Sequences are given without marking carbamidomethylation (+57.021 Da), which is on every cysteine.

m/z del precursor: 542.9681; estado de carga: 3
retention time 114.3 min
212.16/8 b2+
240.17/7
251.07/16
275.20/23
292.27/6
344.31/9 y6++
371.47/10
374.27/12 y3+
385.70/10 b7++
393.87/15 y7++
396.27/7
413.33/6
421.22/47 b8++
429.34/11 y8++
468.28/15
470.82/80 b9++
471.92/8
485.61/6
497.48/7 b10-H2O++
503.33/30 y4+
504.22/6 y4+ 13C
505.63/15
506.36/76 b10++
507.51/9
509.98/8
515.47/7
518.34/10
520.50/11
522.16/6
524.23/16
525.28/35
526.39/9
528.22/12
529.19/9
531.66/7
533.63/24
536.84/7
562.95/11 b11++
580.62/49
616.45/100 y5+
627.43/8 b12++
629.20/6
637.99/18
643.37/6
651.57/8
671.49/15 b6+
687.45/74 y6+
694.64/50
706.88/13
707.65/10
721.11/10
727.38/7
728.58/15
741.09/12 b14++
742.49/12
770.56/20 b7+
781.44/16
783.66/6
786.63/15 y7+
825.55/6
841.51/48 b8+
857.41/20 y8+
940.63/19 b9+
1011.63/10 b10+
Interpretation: (+26)-KGMEQAVAVAIENLK
Estimated probability: 60%
Precursor neutral mass: 1625.882 Da

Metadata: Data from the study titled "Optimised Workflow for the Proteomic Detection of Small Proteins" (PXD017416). Origin (species): Bacillus subtilis subsp. subtilis str. 168. Sample conditions: strain: 168 trp+; material: cells; extract: trypsin digest; method: LTQ Orbitrap Elite, CID. The sample was digested using trypsin. Fragmented using CID. Fragments were measured at unit resolution, so match them within 0.5 m/z.